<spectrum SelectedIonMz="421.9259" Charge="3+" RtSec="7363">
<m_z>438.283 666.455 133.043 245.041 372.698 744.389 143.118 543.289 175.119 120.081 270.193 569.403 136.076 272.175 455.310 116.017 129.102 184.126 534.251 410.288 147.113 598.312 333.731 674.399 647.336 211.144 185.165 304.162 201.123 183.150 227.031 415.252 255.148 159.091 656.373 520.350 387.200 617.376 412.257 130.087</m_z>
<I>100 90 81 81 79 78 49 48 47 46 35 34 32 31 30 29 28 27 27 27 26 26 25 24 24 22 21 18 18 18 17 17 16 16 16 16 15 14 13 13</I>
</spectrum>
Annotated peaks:
147.113,y1 +K
569.403,y5
666.455,y6 +P
333.731,y6++
270.193,b2 +RL
184.126,b3++ +P
438.283,b4 +A
598.312,b5 +C(cam)
129.102,y1-H2O
130.087,y1-NH3
175.119,b3-H2O++
410.288,a4
520.350,int. PPLLV
133.043,imm(C(cam))
Putative peptide: RLPAC(cam)PPLLVK, firm, 99%
Modified residues: carbamidomethylation on C5; Chemical formula: C58H102N16O13S; Precursor mass error: +2.0 ppm; Intensity explained: 42%; Cleavages seen: 6 of 10; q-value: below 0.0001; Measured neutral mass: 1262.756 Da; Order taken from the database: R1-L2, P7-V10

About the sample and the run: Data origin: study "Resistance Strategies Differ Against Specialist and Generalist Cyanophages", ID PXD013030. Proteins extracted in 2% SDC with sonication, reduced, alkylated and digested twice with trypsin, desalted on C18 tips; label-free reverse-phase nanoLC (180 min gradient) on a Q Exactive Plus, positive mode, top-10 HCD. Cleavage enzyme: trypsin. Fragmentation was done with HCD.